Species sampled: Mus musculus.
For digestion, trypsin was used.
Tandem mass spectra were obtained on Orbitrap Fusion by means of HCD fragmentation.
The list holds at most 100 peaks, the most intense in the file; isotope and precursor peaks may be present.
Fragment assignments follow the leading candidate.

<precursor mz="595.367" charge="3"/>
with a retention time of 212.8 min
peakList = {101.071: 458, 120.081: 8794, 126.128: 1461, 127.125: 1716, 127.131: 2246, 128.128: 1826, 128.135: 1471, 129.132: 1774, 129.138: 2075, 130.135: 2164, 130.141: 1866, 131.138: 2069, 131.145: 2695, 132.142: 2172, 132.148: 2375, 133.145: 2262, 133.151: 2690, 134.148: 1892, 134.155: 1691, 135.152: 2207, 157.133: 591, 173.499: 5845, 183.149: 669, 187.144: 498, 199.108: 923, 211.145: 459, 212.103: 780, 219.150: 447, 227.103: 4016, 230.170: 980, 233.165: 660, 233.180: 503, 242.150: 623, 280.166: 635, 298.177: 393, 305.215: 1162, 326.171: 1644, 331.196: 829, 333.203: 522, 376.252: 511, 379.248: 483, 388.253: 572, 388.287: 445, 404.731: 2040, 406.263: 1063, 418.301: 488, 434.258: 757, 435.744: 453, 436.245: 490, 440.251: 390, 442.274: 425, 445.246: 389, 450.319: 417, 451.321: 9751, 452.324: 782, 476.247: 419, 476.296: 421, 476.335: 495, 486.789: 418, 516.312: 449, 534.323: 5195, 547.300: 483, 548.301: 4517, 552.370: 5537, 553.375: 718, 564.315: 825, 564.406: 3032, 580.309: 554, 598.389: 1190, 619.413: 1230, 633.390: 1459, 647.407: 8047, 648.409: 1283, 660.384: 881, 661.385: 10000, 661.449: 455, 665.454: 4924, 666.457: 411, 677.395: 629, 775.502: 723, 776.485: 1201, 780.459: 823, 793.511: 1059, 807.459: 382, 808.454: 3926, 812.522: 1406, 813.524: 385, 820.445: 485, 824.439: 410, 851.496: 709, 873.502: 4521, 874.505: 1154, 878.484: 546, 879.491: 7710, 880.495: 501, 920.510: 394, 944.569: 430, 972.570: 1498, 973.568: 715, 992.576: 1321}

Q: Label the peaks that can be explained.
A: 451.32 = y1+; 552.37 = y2+; 665.45 = y3+; 812.52 = y4+; 406.26 = b1+; 534.32 = b2+; 647.41 = b3+; 873.50 = b5+; 972.57 = b6+; 516.31 = b2-H2O+; 619.41 = a3+; 326.17 = internal-PEV; 101.07 = immonium Q; 120.08 = immonium F; 305.22 = whole tag; 126.13 = reporter; 127.13 = reporter; 127.13 = reporter; 128.13 = reporter; 128.14 = reporter; 129.13 = reporter; 129.14 = reporter; 130.14 = reporter; 130.14 = reporter; 131.14 = reporter; 131.15 = reporter; 132.14 = reporter; 132.15 = reporter; 133.15 = reporter; 133.15 = reporter; 134.15 = reporter; 134.16 = reporter; 135.15 = reporter; 452.32 = y1+ iso1; 553.38 = y2+ iso1; 648.41 = b3+ iso1; 666.46 = y3+ iso1; 813.52 = y4+ iso1; 874.51 = b5+ iso1; 973.57 = b6+ iso1

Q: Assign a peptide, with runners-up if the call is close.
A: [TMTpro]-TQIPEVFLTK[TMTpro]
Match confidence: secure, 99%